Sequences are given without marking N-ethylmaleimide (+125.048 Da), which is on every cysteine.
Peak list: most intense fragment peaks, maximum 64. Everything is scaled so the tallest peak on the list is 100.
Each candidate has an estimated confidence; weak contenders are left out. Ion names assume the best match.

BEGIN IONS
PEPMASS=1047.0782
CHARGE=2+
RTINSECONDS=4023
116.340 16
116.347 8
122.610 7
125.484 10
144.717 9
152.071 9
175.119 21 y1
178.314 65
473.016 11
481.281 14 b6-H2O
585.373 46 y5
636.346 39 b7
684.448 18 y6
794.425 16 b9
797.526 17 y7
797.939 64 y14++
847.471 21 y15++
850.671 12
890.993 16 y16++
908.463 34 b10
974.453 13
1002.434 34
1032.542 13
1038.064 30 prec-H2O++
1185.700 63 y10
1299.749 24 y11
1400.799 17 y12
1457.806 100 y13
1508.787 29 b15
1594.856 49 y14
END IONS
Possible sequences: {"AGALSVHGTNPQYLVPTVIR": "99%"}
Modified residues: none | Elemental formula: C94H153N27O27 | Monoisotopic mass: 2092.1429 Da | Share of listed intensity explained: 75% | Bond coverage: 11 of 19 | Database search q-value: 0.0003 | Residues whose order the peaks leave open: A1-L4, P11-Y13, P16-I19

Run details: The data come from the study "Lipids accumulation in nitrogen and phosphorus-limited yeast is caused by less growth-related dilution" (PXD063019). Species listed for the study: Yarrowia lipolytica and Rhodotorula toruloides. The digesting enzyme was trypsin. Frag. method: HCD.